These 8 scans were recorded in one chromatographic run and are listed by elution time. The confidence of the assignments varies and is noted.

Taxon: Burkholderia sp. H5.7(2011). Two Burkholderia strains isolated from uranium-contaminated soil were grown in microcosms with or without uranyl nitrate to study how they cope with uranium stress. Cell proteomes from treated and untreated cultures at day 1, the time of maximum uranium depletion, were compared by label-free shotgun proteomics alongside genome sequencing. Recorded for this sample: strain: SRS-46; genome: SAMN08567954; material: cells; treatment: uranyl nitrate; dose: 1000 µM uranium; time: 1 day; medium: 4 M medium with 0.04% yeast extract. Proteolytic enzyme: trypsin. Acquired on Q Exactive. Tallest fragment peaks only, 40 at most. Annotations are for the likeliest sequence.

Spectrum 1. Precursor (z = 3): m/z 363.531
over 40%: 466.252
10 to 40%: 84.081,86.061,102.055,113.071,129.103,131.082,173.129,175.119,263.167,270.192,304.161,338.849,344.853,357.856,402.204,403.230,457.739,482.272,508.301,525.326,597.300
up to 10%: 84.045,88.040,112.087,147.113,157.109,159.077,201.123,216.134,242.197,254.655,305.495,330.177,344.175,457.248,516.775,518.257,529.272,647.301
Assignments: immonium E-H2O at 84.045; immonium D at 88.040; immonium E at 102.055; immonium R-NH3 at 112.087; y1-H2O+ at 157.109; a2+ at 173.129; y1+ at 175.119; b2+ at 201.123; y2+ at 304.161; y3+ at 403.230; y4+ at 518.257
Peptide candidates:
1. VTQQIDVER with an M+1 precursor (0.85)

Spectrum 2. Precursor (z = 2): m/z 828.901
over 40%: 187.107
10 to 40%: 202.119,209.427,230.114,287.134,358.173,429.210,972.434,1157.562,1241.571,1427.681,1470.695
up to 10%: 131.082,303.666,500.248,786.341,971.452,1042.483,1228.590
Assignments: a1+ at 131.082; y2+ at 187.107; a2+ at 202.119; b2+ at 230.114; b3+ at 287.134; b4+ at 358.173; b5+ at 429.210; b6+ at 500.248; y12+ at 972.434; y14+ at 1157.562; y15+ at 1228.590; y18+ at 1427.681; b18+ at 1470.695
Peptide candidates:
1. (+57.02)-TAGAAAGKPTGGTGGSGNPA (0.35)

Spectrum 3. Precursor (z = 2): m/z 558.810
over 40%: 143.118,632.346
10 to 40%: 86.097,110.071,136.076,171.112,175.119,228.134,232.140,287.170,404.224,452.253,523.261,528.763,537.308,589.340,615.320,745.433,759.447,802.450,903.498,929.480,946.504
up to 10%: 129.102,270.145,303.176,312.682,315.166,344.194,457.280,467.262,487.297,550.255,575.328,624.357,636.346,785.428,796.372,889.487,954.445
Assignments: immonium L/I at 86.097; a2+ at 143.118; b2+ at 171.112; y1+ at 175.119; b3+ at 228.134; y2+ at 232.140; a4+ at 287.170; y3+ at 303.176; b4+ at 315.166; int(K(+43.01)TA) at 344.194; y4+ at 404.224; b6-H2O+ at 467.262; y5+ at 575.328; y6-NH3+ at 615.320; y6+ at 632.346; y7+ at 745.433; y8-NH3+ at 785.428; y8+ at 802.450; y9+ at 889.487; y10-NH3+ at 929.480; y10+ at 946.504
Peptide candidates:
1. GIGSGLGK(+43.01)TAGR (0.90)

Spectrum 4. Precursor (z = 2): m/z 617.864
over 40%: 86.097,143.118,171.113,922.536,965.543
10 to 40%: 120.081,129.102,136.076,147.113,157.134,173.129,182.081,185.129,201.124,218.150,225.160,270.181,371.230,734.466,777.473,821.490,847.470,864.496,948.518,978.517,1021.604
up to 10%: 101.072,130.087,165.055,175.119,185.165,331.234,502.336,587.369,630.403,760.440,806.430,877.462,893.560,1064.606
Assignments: immonium L/I at 86.097; immonium Q at 101.072; immonium F at 120.081; y1-H2O+ at 129.102; y1-NH3+ at 130.087; a2+ at 143.118; y1+ at 147.113; int(LA-CO) at 157.134; b2+ at 171.113; int(LA) at 185.129; y2-NH3+ at 201.124; y2+ at 218.150; b3+ at 270.181; y3+ at 331.234; b4+ at 371.230; y4+ at 502.336; y6-NH3+ at 760.440; y7-NH3+ at 847.470; y7+ at 864.496; y8-NH3+ at 948.518; y8+ at 965.543; y9+ at 1064.606
Peptide candidates:
1. GLVTSFQK(+43.01)LAK (0.90)

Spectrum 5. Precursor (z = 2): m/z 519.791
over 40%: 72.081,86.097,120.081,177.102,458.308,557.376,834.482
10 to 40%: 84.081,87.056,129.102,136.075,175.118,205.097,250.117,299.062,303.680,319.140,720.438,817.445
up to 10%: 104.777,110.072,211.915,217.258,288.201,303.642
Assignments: immonium V at 72.081; immonium L/I at 86.097; immonium N at 87.056; immonium F at 120.081; immonium Y at 136.075; a2+ at 177.102; b2+ at 205.097; y2+ at 288.201; b3+ at 319.140; y4+ at 458.308; y5+ at 557.376; y6+ at 720.438; y7+ at 834.482
Peptide candidates:
1. GFNYVGLVR(+14.02) (0.30)

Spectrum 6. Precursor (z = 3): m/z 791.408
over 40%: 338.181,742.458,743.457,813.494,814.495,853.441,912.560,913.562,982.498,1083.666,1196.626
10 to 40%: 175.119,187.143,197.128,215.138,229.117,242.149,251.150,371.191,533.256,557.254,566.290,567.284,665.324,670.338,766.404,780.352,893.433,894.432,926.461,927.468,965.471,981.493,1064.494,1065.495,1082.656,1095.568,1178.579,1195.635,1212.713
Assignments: nothing assigned
Peptide candidates: no confident match

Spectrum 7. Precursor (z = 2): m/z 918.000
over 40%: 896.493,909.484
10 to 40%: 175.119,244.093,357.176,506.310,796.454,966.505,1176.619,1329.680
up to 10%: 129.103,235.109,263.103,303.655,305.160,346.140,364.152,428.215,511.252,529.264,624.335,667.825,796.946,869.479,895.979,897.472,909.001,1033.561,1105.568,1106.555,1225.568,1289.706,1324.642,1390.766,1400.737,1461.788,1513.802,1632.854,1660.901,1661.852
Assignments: y1+ at 175.119; int(YA) at 235.109; b2+ at 244.093; y2-NH3+ at 305.160; int(YAE-H2O) at 346.140; b3+ at 357.176; int(YAE) at 364.152; b4+ at 428.215; y4+ at 506.310; b5-H2O+ at 511.252; b5+ at 529.264; b6-H2O+ at 624.335; y14++ at 796.454; b8+ at 869.479; prec-H2O++ at 909.001; prec-NH3++ at 909.484; y8+ at 966.505; y9-NH3+ at 1105.568; y10-NH3+ at 1176.619; y11-NH3+ at 1289.706; b12+ at 1329.680; y12-NH3+ at 1390.766; b13+ at 1400.737; y13-NH3+ at 1461.788; b14+ at 1513.802
Peptide candidates:
1. (+43.01)-AELATIARPYAEALFR (0.80)

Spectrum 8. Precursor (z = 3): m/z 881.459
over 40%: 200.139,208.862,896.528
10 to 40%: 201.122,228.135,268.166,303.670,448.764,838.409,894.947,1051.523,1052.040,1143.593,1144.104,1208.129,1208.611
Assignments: a2+ at 200.139; b2+ at 228.135; y9++ at 448.764; y16++ at 838.409; y17++ at 894.947; y9+ at 896.528; y20++ at 1051.523; y22++ at 1143.593; y22++ M+1 at 1144.104; y23++ at 1208.129
Peptide candidates:
1. NLEAIEAILDEVGDEIPVQLGGGIR plus a sodium ion in place of a proton (+21.982 Da), site not determined (0.40)